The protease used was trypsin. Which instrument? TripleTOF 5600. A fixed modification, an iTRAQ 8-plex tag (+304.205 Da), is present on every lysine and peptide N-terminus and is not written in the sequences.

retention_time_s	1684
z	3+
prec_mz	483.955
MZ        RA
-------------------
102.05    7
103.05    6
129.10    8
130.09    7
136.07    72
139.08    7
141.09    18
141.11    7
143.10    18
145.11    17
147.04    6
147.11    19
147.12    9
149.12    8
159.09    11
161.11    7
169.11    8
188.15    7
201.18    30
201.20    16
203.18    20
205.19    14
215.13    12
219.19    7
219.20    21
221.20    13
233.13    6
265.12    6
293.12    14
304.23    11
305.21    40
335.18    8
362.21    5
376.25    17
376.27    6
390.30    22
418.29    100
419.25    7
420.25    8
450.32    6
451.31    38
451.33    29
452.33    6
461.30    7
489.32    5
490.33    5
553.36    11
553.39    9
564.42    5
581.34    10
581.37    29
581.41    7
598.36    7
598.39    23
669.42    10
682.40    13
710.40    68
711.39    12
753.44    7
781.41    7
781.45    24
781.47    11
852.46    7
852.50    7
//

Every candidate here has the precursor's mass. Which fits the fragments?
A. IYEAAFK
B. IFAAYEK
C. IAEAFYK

A

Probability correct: 99%
Ions assigned:
ion	m/z
E immonium	102.05
Y immonium	136.07
internal-YE-CO	265.12
internal-YE	293.12
intact tag	305.21
y4-NH3^2	362.21
a1	390.30
b1	418.29
y1	451.31
a2	553.36
b2	581.37
y2	598.39
y3	669.42
a3	682.40
b3	710.40
a4	753.44
b4	781.45
b5	852.46